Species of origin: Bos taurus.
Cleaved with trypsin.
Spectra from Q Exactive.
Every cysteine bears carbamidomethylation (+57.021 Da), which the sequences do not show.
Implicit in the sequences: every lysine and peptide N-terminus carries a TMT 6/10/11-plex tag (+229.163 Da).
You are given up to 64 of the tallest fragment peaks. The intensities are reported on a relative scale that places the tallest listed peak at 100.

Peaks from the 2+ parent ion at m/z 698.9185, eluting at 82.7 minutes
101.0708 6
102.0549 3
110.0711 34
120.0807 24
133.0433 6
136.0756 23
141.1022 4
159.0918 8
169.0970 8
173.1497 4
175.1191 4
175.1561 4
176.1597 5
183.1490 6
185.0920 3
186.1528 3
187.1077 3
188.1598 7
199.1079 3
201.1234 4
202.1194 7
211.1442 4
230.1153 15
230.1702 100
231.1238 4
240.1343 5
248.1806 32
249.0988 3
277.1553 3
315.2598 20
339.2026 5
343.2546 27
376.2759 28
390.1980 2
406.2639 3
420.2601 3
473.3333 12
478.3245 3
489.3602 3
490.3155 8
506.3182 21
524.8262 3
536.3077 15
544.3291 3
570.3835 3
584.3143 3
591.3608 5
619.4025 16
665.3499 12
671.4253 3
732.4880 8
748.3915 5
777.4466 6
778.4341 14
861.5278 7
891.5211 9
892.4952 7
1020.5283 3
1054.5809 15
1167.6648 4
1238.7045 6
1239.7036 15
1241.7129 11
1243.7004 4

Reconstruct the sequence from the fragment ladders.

The precursor's neutral mass is 1395.822 Da, given m/z 698.9185 and charge 2+.

Beginning at water plus a proton (19.018), read the y ions from the C-terminus:
y1 376.2759: +357.2581 = K(+229.16)
y2 536.3077: +160.0318 = C(+57.02)
y3 665.3499: +129.0422 = E
y4 778.4341: +113.0842 = L/I
y5 891.5211: +113.0870 = L/I
y6 1054.5809: +163.0598 = Y
Mass difference, last y ion to MH+: 342.25 = L/I with the terminal +229.16

Start at 1.007 (a proton) and follow the b series from the N-terminus:
b1 343.2546: +342.2473 = L/I with the terminal +229.16
b2 506.3182: +163.0636 = Y
b3 619.4025: +113.0843 = L/I
b4 732.4880: +113.0855 = L/I
b5 861.5278: +129.0398 = E
From the final b ion to the whole peptide (MH+ minus water): 517.29 = a mass that would fit C(+57.02) + K(+229.16)

The matching sequence is IYLLECK, which has a calculated mass of 1395.820 Da. Note that the steps do not separate L from I.

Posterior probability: 99%
Labelled peaks: y1 at 376.2759, y2 at 536.3077, y3 at 665.3499, y4 at 778.4341, y5 at 891.5211, y6 at 1054.5809, b1 at 343.2546, b2 at 506.3182, b3 at 619.4025, b4 at 732.4880, b5 at 861.5278, a1 at 315.2598, a2 at 478.3245, immonium E at 102.0549, immonium C(cam) at 133.0433, immonium Y at 136.0756, whole tag at 230.1702